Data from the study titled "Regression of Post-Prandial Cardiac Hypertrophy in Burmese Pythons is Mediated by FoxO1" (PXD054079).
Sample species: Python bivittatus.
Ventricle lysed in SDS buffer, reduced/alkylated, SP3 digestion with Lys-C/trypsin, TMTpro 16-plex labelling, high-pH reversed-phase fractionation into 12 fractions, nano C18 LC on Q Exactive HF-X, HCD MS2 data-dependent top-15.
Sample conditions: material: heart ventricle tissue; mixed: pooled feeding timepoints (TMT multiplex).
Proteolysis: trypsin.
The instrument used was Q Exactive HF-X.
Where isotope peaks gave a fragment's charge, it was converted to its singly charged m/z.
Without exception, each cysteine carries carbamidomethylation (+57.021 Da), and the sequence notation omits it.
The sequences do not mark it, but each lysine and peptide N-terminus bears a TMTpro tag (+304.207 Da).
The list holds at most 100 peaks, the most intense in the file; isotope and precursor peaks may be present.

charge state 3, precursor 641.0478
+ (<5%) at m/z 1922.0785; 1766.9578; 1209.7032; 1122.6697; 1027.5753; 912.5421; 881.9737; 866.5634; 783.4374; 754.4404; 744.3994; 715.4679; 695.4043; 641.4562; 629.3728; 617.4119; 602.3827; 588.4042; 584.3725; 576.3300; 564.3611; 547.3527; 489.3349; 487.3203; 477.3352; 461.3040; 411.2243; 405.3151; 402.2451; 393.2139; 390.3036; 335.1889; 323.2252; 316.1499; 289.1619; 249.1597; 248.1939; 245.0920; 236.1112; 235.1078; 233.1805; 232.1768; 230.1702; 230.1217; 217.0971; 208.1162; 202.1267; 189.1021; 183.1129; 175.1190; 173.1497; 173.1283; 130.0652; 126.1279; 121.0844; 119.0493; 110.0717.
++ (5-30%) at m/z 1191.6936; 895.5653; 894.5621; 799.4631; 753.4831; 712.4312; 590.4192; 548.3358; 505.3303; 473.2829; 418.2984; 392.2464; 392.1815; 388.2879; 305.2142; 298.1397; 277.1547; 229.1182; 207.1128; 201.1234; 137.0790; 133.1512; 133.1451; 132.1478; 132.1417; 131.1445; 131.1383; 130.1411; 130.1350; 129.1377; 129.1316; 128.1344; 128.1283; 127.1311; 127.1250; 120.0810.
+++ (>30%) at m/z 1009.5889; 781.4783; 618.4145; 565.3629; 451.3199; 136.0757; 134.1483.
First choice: SLLYLDLSFNK - near certain, 99%
Modifications: only the fixed ones | Precursor error: -0.1 ppm | Intensity explained: 90% | Order not shown by the fragments: none
Assignments:
618.4145 → b3
781.4783 → b4
1009.5889 → b6
136.0757 → imm(Y)
565.3629 → y2
134.1483 → reporter
451.3199 → y1
505.3303 → b2
120.0810 → imm(F)
712.4312 → y3
799.4631 → y4
129.1316 → reporter
128.1283 → reporter
305.2142 → cleaved tag
392.1815 → int(YLD)
127.1250 → reporter
133.1512 → reporter
133.1451 → reporter
131.1383 → reporter
129.1377 → reporter
132.1478 → reporter
128.1344 → reporter
207.1128 → int(SF-CO)
229.1182 → int(LD)
201.1234 → int(LS)
130.1350 → reporter
392.2464 → b1
132.1417 → reporter
130.1411 → reporter
894.5621 → b5
1191.6936 → b8-H2O
548.3358 → y2-NH3
127.1311 → reporter
753.4831 → a4
131.1445 → reporter
895.5653 → b5 isotope
298.1397 → int(DLS-H2O)
277.1547 → int(LY)
137.0790 → imm(Y) isotope
590.4192 → a3
249.1597 → int(LY-CO)
126.1279 → reporter
695.4043 → y3-NH3
1027.5753 → y6
121.0844 → imm(F) isotope
235.1078 → int(SF)
487.3203 → b2-H2O
316.1499 → int(DLS)
912.5421 → y5
1209.7032 → b8
477.3352 → a2
208.1162 → int(SF-CO) isotope
1122.6697 → b7
183.1129 → int(LS-H2O)
173.1283 → int(LS-CO)
230.1217 → int(LD) isotope
866.5634 → a5
202.1267 → int(LS) isotope
547.3527 → y2-H2O
236.1112 → int(SF) isotope
217.0971 → int(SF-H2O)